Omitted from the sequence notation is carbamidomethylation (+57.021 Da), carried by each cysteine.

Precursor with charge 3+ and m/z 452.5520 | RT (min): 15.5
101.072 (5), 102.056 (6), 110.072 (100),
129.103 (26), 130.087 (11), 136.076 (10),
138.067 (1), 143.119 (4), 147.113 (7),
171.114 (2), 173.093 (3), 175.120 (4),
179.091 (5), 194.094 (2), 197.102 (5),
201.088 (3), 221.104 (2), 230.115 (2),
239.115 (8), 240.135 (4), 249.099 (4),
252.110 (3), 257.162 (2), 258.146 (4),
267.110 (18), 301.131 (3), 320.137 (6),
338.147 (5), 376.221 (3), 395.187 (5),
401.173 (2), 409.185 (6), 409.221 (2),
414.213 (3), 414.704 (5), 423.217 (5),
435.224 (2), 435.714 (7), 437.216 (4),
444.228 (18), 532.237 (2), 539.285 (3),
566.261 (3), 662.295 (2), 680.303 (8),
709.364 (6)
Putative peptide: HEAVENHYTQK (secure)
Molecular formula: C58H86N18O20
Calculated mass: 1354.6266 Da
Mass error: +5.6 ppm
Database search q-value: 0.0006
Precursor neutral mass: 1354.634 Da
Labelled peaks:
mz,ion
101.072,imm. Q
102.056,imm. E
110.072,imm. H
129.103,y1-H2O
130.087,y1-NH3
136.076,imm. Y
143.119,int(AV-CO)
147.113,y1
171.114,int(AV)
173.093,int(EA-CO)
201.088,int(EA)
230.115,int(TQ)
239.115,a2
249.099,b2-H2O
252.110,int(NH)
257.162,y2-H2O
258.146,y2-NH3
267.110,b2
301.131,int(HY)
320.137,b3-H2O
338.147,b3
376.221,y3
409.185,b7^2+
409.221,a4
437.216,b4
532.237,b9-H2O^2+
539.285,y4
566.261,b5
662.295,b6-H2O
680.303,b6

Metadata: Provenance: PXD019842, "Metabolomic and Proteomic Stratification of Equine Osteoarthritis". The sample material stems from Equus caballus. Sample details: material: synovial fluid; extract: native (no depletion). The proteins were cleaved with trypsin. Acquisition instrument: Q Exactive.